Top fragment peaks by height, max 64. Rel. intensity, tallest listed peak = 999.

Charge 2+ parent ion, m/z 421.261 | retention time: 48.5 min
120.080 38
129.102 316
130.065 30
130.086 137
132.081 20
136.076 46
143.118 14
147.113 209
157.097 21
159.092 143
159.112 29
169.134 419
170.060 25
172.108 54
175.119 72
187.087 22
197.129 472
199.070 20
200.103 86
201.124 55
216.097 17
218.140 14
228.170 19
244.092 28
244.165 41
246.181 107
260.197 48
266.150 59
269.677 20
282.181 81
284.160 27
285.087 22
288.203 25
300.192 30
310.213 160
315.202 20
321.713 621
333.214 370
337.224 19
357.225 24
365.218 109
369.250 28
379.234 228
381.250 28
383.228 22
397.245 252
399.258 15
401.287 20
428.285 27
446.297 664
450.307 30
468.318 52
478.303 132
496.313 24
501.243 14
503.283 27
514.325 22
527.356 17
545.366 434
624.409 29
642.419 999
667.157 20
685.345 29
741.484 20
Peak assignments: 129.102 -> y1-H2O; 130.086 -> y1-NH3; 147.113 -> y1; 169.134 -> internal VP-CO; 172.108 -> a2; 197.129 -> internal VP; 200.103 -> b2; 201.124 -> internal IS; 228.170 -> y2-H2O; 246.181 -> y2; 282.181 -> internal VIS-H2O; 300.192 -> internal VIS; 310.213 -> internal PVI; 315.202 -> y3-H2O; 321.713 -> y6²⁺; 333.214 -> y3; 397.245 -> internal PVIS; 399.258 -> internal VISV; 428.285 -> y4-H2O; 446.297 -> y4; 496.313 -> internal PVISV; 527.356 -> y5-H2O; 545.366 -> y5; 624.409 -> y6-H2O; 642.419 -> y6; 741.484 -> y7
Putative peptide: (+43.01)-GVPVISVK
Estimated confidence: 99%
Next best: none found
Mods: carbamylation on the N-terminus; Matched intensity: 78%; Bond coverage: 7 of 7; Species: Homo sapiens; Precursor neutral mass: 840.507 Da; Order not fixed by the main ion series: none

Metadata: The material is from Homo sapiens. For digestion, trypsin was used. Fragment ions were generated by HCD.